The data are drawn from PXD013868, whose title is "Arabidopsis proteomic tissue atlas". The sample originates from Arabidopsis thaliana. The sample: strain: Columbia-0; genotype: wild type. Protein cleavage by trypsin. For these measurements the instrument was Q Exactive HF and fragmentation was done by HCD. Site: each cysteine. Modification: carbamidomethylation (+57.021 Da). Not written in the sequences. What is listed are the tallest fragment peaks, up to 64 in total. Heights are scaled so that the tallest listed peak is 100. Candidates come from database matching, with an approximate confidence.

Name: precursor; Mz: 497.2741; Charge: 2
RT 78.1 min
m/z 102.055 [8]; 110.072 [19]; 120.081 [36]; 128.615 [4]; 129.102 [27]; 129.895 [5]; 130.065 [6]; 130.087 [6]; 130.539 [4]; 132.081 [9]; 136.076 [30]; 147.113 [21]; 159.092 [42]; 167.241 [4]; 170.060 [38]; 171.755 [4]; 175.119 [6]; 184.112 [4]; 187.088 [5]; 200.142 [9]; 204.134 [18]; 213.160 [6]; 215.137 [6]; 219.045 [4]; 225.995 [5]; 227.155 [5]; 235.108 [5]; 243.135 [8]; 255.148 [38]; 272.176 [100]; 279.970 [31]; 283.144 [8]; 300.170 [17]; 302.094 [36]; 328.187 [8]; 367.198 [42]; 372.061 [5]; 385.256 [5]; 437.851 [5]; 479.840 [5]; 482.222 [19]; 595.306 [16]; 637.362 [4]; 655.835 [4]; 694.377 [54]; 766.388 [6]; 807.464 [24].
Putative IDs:
  WIVIDYGK [99%]
Mods: none; Theoretical neutral mass: 992.5331 Da; Observed mass: 992.534 Da; Residues whose order the peaks leave open: none
Assigned peaks:
m/z 272.176: a2
m/z 694.377: y6
m/z 367.198: y3
m/z 159.092: Imm-W
m/z 136.076: Imm-Y
m/z 129.102: y1-H2O
m/z 807.464: y7
m/z 147.113: y1
m/z 482.222: y4
m/z 204.134: y2
m/z 300.170: b2
m/z 595.306: y5
m/z 328.187: internal-VID
m/z 130.087: y1-NH3
m/z 213.160: internal-IV